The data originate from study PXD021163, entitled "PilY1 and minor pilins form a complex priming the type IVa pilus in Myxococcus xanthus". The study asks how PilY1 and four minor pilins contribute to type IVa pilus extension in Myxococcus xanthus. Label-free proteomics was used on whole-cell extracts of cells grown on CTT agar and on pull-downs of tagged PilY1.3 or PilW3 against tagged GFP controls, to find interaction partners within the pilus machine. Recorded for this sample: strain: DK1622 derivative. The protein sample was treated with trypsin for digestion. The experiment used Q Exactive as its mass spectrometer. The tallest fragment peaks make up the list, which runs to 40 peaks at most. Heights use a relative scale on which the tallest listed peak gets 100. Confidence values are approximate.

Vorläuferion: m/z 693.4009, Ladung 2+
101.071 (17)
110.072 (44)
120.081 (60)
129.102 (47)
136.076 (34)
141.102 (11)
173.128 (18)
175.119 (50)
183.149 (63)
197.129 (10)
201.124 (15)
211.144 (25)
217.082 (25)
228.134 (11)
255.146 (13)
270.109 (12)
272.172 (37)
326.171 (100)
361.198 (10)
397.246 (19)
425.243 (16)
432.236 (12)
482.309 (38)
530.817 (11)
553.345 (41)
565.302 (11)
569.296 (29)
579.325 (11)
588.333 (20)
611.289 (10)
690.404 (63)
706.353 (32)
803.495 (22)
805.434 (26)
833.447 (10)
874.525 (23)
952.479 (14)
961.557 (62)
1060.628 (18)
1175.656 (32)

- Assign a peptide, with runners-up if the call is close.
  {"PLDVSALHAPLPR": "99%"}

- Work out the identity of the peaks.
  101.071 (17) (unassigned)
110.072 (44) (imm H)
120.081 (60) (unassigned)
129.102 (47) (unassigned)
136.076 (34) (unassigned)
141.102 (11) (unassigned)
173.128 (18) (unassigned)
175.119 (50) (y1)
183.149 (63) (a2)
197.129 (10) (unassigned)
201.124 (15) (unassigned)
211.144 (25) (b2)
217.082 (25) (unassigned)
228.134 (11) (unassigned)
255.146 (13) (y2-NH3)
270.109 (12) (unassigned)
272.172 (37) (y2)
326.171 (100) (b3)
361.198 (10) (unassigned)
397.246 (19) (a4)
425.243 (16) (b4)
432.236 (12) (unassigned)
482.309 (38) (y4)
530.817 (11) (y10(2+))
553.345 (41) (y5)
565.302 (11) (b6-H2O)
569.296 (29) (unassigned)
579.325 (11) (y11-H2O(2+))
588.333 (20) (y11(2+))
611.289 (10) (unassigned)
690.404 (63) (y6)
706.353 (32) (unassigned)
803.495 (22) (y7)
805.434 (26) (unassigned)
833.447 (10) (b8)
874.525 (23) (y8)
952.479 (14) (unassigned)
961.557 (62) (y9)
1060.628 (18) (y10)
1175.656 (32) (y11)

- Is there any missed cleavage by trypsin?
  None present.

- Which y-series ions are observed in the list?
  y1, y2, y4, y5, y6, y7, y8, y9, y10 and y11.

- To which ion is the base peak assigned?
  That peak, m/z 326.171, is b3: the first 3 residues (PLD), charge 1+.